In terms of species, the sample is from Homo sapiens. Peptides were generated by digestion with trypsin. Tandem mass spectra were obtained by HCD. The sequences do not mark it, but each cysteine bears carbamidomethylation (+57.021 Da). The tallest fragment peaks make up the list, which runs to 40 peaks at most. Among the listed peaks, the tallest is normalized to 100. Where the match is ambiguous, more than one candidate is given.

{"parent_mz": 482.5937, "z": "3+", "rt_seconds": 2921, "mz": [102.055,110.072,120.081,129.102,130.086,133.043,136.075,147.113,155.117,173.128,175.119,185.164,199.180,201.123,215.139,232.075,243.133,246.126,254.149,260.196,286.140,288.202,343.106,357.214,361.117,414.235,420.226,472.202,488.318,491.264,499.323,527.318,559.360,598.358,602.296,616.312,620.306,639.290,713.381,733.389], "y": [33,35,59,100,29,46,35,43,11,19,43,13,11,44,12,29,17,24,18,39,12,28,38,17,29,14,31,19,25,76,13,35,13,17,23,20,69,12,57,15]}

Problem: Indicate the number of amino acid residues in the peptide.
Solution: Number of residues: 13.

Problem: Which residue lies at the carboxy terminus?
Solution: K = lysine.

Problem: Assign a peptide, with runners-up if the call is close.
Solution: KLN(deam)GLADLEACIK
Match confidence: 0.99

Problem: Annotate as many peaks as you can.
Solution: 147.113 y1+, 260.196 y2+, 420.226 y3+, 491.264 y4+, 620.306 y5+, 733.389 y6+, 357.214 b3+, 414.235 b4+, 527.318 b5+, 598.358 b6+, 713.381 b7+, 129.102 y1-H2O+, 130.086 y1-NH3+, 602.296 y5-H2O+, 499.323 a5+, 286.140 int(LN(deam)G), 343.106 int(EAC-H2O), 361.117 int(EAC), 102.055 imm E, 133.043 imm C(cam)

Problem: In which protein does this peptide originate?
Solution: Prolyl endopeptidase-like (PREPL, Q4J6C6), residues 528 to 540.

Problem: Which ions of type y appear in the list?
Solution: y1, y2, y3, y4, y5 and y6.

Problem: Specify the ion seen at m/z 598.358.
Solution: At m/z 598.358 the ion is b6+, which denotes the first 6 residues (KLNGLA), charge 1+.